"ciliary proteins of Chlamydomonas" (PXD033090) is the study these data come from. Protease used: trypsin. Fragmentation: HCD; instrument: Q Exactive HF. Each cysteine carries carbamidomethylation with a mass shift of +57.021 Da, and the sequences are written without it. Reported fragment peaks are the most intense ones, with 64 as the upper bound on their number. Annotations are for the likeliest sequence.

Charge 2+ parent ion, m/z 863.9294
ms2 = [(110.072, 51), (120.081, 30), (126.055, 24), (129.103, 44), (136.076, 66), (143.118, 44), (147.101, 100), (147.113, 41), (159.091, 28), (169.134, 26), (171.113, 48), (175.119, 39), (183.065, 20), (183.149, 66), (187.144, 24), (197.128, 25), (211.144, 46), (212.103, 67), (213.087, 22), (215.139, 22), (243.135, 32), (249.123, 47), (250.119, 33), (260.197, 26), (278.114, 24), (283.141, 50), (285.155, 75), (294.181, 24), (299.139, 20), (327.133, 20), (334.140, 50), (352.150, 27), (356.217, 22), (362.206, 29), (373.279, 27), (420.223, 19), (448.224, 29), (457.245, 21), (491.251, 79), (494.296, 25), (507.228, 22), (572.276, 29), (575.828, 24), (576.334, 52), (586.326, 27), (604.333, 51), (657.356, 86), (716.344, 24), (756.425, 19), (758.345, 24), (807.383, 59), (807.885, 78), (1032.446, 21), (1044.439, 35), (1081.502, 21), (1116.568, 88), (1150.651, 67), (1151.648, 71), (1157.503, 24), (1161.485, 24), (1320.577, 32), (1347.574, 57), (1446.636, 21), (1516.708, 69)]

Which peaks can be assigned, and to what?
y1 +R 175.119, y4 +AYY 572.276, y6 +AD 758.345, y9 +NGD 1044.439, y11 +YI 1320.577, y13 +PV 1516.708, y14^2+ +P 807.383, b2 +LP 211.144, a2 183.149, Imm-Y 136.076, y14^2+ isotope 807.885

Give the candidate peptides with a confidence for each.
LPPVYINGDADAYYR (prob. 0.99)

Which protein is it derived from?
Dynein axonemal heavy chain 7 (CHLRE_02g141606v5, A0A2K3E486), residues 437 to 451; it is shared, with other genes numbering 1.

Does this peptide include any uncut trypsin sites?
Zero.

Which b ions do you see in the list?
b2.

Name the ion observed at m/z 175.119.
m/z 175.119 is due to y1, that is, the last residue (R), charge 1+.